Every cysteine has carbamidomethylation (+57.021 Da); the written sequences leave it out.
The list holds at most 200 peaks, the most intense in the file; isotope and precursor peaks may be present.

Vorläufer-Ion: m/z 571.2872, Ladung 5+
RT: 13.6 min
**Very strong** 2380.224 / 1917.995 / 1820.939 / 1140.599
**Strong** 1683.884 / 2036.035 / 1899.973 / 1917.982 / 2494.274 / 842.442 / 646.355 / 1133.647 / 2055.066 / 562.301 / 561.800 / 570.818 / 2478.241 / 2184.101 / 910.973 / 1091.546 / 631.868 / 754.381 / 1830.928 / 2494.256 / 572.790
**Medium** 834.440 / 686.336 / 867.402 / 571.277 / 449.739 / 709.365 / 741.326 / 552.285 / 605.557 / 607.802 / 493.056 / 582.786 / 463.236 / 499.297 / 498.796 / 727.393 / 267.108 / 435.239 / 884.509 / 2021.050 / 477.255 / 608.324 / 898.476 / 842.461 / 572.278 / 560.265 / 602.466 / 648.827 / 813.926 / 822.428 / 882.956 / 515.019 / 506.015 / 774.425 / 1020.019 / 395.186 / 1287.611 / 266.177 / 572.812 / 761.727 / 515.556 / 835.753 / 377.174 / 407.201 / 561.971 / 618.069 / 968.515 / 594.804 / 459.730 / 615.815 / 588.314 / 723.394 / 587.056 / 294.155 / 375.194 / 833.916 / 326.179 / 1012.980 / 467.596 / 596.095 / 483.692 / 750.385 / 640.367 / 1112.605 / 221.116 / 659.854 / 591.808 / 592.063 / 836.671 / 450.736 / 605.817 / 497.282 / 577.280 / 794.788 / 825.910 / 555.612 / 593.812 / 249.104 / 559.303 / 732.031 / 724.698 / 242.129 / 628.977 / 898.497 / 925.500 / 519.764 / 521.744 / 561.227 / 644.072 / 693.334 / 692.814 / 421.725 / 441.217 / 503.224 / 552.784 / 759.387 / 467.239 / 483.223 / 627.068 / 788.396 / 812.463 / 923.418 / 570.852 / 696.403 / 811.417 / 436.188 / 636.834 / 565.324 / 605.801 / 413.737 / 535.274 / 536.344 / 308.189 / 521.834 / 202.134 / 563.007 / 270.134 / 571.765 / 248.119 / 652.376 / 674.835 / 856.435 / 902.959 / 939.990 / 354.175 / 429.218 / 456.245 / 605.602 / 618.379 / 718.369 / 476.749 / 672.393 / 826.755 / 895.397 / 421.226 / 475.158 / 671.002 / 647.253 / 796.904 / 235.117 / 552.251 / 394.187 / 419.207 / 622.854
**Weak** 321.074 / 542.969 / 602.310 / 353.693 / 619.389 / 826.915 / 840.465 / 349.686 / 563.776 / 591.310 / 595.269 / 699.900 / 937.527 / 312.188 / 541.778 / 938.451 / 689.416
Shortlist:
- GVAMNPVEHPHGGGNHQHIGHASTVRR (very likely)
Modified residues: none | Molecular formula: C119H186N46O35S | Calculated mass: 2851.3909 Da | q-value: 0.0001 | Measured neutral mass: 2851.400 Da
Peak annotations: 266.177 -> y4²⁺ | 413.737 -> y7²⁺ | 463.236 -> int PVEH | 498.796 -> y9²⁺ | 499.297 -> y9²⁺ iso1 | 561.971 -> y16³⁺ | 618.379 -> y5 | 672.393 -> y6-NH3 | 689.416 -> y6 | 761.727 -> y21³⁺ | 813.926 -> y15²⁺ | 842.442 -> y16²⁺ | 910.973 -> y17²⁺ | 1133.647 -> y10 | 1683.884 -> y16 | 1820.939 -> y17 | 1899.973 -> y18-H2O | 1917.982 -> y18 | 2055.066 -> y19 | 2184.101 -> y20 | 2380.224 -> y22 | 2494.256 -> y23

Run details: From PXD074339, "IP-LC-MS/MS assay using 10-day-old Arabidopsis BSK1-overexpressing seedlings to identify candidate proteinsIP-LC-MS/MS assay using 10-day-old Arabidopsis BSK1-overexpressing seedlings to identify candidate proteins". The biological source of the sample is Arabidopsis thaliana. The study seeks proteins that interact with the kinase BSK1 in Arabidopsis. The sample: material: seedlings; time: 10 days; extract: anti-GFP immunoprecipitation. The protease here was trypsin. Acquisition: CID on timsTOF Pro.